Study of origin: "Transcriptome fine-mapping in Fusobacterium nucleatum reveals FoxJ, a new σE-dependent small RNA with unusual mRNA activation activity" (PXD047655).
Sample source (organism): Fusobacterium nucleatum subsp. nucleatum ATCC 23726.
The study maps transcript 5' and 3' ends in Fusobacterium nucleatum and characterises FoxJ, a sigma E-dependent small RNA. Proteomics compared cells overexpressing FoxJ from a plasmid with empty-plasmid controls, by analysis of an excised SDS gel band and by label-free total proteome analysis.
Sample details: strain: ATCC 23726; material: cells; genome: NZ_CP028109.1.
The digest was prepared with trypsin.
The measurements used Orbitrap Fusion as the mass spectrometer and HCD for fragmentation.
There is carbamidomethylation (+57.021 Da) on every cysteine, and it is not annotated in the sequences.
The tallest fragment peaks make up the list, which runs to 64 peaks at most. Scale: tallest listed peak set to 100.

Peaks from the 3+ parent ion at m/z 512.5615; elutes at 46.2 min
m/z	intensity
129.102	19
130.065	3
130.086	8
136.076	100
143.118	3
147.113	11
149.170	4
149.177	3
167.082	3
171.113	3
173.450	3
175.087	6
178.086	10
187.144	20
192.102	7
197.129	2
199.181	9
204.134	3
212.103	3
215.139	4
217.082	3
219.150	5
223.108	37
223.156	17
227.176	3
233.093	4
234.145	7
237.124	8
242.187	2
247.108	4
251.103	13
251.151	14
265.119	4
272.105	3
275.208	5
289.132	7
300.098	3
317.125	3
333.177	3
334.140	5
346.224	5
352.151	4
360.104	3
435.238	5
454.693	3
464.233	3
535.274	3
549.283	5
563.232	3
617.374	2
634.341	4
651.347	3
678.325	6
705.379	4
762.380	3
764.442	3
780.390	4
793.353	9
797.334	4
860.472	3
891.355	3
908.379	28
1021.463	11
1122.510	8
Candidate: YSYTIDDENCKK
Conf.: firm
PTMs: only the fixed ones
Calculated mass: 1534.6610 Da
Precursor mass error: +1.1 ppm
Bonds covered: 10 of 11
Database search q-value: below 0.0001
Source protein: Nitroreductase family protein (HMPREF0397_0979, D5RCP4)
Organism: Fusobacterium nucleatum
Fragment matches:
Imm-Y	136.076
a2	223.108
y7	908.379
internal TI-CO	187.144
y1-H2O	129.102
b2	251.103
y1	147.113
y8	1021.463
y6	793.353
y1-NH3	130.086
internal YT-CO	237.124
y9	1122.510
internal CK	289.132
y5	678.325
internal SYT-H2O	334.140
y2	275.208
y3	435.238
y4	549.283
b2-H2O	233.093
internal YT	265.119
internal SYT	352.151
internal TI	215.139
internal YT-H2O	247.108
internal DDE	360.104
y7-NH3	891.355
y7^2	454.693
internal TI-H2O	197.129